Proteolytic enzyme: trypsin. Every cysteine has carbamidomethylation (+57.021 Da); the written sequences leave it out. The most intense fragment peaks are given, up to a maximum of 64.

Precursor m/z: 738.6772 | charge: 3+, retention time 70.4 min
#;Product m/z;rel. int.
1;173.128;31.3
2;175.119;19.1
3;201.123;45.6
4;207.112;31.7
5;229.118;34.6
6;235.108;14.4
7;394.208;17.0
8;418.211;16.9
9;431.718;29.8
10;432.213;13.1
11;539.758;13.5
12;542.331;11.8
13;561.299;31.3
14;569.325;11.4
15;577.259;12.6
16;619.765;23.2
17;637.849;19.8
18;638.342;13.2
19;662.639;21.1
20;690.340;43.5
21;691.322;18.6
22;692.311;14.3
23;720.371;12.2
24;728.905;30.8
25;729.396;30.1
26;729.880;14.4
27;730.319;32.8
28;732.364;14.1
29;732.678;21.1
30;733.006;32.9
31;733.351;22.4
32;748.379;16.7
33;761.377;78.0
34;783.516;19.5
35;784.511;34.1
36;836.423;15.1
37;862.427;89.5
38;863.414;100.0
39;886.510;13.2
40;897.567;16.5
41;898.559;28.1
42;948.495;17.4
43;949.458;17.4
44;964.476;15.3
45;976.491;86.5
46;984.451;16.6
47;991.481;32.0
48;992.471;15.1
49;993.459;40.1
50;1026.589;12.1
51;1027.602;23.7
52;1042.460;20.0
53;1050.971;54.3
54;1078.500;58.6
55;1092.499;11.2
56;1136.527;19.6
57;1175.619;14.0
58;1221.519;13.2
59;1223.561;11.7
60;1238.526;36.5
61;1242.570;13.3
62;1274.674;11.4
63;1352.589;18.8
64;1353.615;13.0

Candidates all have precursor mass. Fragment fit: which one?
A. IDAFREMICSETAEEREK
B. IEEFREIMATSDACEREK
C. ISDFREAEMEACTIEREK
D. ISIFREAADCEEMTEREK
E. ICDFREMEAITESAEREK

A = IDAFREMICSETAEEREK. The number of matched b and y ions is 20 for A, 2 for B, 3 for C, 3 for D and 4 for E.

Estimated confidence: secure
Peak annotations:
- b7, 863.414
- y7, 862.427
- b8, 976.491
- y6, 761.377
- y9, 1078.500
- y17 2+, 1050.971
- a2, 201.123
- y5, 690.340
- y16 2+, 993.459
- y10, 1238.526
- b2, 229.118
- precursor-NH3 3+, 733.006
- y8, 991.481
- y4, 561.299
- y7 2+, 431.718
- y10 2+, 619.765
- precursor-H2O 3+, 732.678
- y16 3+, 662.639
- y17-NH3 2+, 1042.460
- b9, 1136.527
- b11, 1352.589
- a8, 948.495
- y16-H2O 2+, 984.451
- b6, 732.364
- y9 2+, 539.758
- y10-NH3, 1221.519
- b7 2+, 432.213
- b10, 1223.561